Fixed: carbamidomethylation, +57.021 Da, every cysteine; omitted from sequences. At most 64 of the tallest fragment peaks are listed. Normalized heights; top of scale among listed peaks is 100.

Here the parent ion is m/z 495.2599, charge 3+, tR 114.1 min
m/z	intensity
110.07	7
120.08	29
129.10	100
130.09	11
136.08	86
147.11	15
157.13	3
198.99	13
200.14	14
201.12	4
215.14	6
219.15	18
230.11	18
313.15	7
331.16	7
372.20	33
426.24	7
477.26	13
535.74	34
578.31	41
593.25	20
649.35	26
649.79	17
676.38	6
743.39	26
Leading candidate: TQTLVEYATTQTK, almost certain
Formula: C64H106N16O24; Calculated mass: 1482.7566 Da; Explained intensity: 60%; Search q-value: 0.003; From protein: Nucleoid-associated protein PP_0973 (PP_0973, Q88P80); Organism: Pseudomonas putida; Order not fixed by the main ion series: T1-Q2, L4-Y7, T10-T12
Peak labels:
129.10  y(1)-H2O
130.09  y(1)-NH3
136.08  immonium Y
147.11  y(1)
215.14  internal TL
230.11  b(2)
313.15  b(3)-H2O
331.16  b(3)
426.24  b(4)-H2O
477.26  y(4)
578.31  y(5)
649.35  y(6)

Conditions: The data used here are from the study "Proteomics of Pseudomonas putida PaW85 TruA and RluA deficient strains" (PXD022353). The sample was sourced from Pseudomonas putida KT2440. Conditions of this sample: strain: PaW85 (KT2440 isogenic); material: whole cells; genotype: wild type; medium: M9 glucose + casamino acids; time: mid-log phase. The peptides come from proteins digested with trypsin. Spectra from LTQ Orbitrap XL.